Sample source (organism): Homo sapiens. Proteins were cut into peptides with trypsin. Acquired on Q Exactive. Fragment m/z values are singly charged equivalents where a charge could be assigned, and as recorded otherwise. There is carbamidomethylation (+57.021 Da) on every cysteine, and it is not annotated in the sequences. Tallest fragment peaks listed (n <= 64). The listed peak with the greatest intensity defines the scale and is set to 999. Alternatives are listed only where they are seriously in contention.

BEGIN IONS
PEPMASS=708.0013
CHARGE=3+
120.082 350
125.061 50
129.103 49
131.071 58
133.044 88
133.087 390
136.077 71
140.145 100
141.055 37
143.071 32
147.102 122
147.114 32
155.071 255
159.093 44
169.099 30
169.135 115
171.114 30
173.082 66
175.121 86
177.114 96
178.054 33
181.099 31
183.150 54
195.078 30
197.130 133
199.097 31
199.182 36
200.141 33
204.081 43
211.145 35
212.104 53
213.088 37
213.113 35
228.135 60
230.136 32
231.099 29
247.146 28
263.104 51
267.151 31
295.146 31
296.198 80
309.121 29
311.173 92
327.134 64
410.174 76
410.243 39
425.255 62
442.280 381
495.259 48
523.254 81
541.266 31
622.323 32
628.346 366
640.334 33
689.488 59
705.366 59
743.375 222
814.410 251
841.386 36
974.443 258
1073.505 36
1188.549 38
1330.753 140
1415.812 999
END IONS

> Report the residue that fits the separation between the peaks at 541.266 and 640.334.
The interval measures 99.068 and matches valine (V), residue mass 99.068.

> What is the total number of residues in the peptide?
19 residues long.

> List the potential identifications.
ETNPVVFFDVCADGEPLGR 99%

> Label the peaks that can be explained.
  175.121 y1
  442.280 y4
  628.346 y6
  743.375 y7
  814.410 y8
  974.443 y9
  1073.505 y10
  1188.549 y11
  231.099 b2
  541.266 b5
  640.334 b6
  425.255 y4-NH3
  213.088 b2-H2O
  327.134 b3-H2O
  523.254 b5-H2O
  622.323 b6-H2O
  296.198 internal PVV
  311.173 internal NPV
  410.174 internal FFD
  410.243 internal NPVV
  705.366 internal PVVFFD
  120.082 imm. F
  133.044 imm. C(cam)

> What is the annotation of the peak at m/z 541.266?
m/z 541.266 is b5: the first 5 residues (ETNPV), charge 1+.

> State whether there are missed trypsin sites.
No, none.